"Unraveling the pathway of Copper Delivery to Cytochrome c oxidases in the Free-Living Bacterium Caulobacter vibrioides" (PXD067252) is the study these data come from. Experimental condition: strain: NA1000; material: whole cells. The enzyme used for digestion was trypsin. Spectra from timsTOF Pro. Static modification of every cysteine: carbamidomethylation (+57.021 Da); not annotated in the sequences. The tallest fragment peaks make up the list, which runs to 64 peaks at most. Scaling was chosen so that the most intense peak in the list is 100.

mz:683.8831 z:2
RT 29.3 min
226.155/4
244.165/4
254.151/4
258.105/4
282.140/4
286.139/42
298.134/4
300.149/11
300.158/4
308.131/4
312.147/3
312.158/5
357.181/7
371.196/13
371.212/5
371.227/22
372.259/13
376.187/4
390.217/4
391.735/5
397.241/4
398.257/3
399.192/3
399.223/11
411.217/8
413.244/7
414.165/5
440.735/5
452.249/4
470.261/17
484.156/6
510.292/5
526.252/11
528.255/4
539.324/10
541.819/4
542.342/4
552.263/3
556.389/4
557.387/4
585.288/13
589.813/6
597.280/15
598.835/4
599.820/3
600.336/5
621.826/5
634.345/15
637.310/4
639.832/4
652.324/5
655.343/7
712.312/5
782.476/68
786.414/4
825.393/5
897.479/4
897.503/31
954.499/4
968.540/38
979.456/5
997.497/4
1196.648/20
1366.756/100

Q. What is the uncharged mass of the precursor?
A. A neutral mass of 1365.752 Da follows from (m/z − 1.00728) × 2.

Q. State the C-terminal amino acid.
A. Residue: lysine (K).

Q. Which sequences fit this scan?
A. VADLADPEALKPK, probability 99%

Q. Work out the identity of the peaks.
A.
* 226.16 = y2-H2O
* 244.17 = y2
* 286.14 = b3
* 371.23 = a4
* 372.26 = y3
* 399.22 = b4
* 440.74 = y8-NH3 2+
* 452.25 = b5-H2O
* 470.26 = b5
* 585.29 = b6
* 598.84 = y11 2+
* 634.35 = y12 2+
* 782.48 = y7
* 897.50 = y8
* 968.54 = y9
* 1196.65 = y11
* 1366.76 = p

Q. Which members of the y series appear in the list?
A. y2, y3, y7, y8, y9, y11 and y12.